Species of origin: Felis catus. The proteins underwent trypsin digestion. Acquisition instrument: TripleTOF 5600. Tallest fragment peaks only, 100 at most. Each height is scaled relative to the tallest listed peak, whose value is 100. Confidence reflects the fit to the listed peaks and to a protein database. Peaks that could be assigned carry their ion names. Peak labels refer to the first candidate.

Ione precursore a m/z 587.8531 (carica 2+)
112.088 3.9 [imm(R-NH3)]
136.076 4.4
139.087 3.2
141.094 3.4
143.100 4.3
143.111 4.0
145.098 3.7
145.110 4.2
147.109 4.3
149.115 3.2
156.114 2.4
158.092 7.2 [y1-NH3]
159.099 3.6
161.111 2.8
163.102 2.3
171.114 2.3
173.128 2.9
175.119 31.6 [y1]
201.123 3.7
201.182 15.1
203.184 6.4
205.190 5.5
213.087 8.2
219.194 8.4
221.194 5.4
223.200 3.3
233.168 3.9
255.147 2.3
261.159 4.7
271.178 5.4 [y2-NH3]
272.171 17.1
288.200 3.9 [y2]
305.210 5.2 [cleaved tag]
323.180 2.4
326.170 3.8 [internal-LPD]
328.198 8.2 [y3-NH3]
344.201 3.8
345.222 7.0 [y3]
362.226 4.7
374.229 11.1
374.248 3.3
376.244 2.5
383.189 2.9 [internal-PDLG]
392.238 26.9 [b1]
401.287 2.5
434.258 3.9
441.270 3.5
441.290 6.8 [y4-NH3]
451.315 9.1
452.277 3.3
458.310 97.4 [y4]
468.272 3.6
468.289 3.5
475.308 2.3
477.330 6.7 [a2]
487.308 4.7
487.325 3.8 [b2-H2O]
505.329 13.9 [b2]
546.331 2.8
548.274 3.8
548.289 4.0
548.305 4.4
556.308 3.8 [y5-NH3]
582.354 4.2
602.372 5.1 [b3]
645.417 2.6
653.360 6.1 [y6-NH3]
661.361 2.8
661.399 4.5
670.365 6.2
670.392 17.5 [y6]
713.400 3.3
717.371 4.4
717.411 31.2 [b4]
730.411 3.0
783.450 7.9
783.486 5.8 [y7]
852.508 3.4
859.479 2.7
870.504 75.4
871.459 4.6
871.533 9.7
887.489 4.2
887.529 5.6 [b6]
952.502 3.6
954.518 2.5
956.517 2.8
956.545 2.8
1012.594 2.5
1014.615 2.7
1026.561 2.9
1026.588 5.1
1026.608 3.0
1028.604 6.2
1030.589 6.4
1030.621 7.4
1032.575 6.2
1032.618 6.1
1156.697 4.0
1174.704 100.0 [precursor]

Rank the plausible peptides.
(itraq8)-SLPDLGLR
Posterior probability: 99%
Alternatives: none in contention